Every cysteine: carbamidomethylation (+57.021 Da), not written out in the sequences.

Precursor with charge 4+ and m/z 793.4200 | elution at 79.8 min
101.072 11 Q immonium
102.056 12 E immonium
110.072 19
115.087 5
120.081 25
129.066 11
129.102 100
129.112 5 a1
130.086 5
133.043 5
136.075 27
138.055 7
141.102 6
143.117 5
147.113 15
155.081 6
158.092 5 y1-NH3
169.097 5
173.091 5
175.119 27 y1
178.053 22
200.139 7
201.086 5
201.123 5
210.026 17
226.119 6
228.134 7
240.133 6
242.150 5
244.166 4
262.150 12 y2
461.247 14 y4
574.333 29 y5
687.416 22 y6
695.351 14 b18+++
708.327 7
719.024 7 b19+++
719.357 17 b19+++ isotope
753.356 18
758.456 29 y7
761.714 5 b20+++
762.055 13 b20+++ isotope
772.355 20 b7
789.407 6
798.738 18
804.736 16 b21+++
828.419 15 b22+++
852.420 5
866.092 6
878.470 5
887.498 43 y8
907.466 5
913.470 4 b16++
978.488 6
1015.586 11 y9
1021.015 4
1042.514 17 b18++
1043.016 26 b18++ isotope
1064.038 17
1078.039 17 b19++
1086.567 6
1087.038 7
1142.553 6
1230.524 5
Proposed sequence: RAQSEAEKLAKERQEAEEAKEALLQASR with an M+1 precursor 0.85
PTMs: none
Theoretical neutral mass: 3168.6487 Da
Intensity explained: 46%
Protein match: Moesin (MSN, P26038)
Protein positions: 381-408
Protein's organism: Homo sapiens
Precursor neutral mass: 3169.651 Da (M+1 peak)

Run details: Organism: Homo sapiens. The sample: material: peripheral blood mononuclear cells; treatment: inflammatory stimulation; extract: cytoplasmic protein fraction; method: Q Exactive, shotgun LC-MS/MS. The protease used was trypsin. Fragmentation = HCD.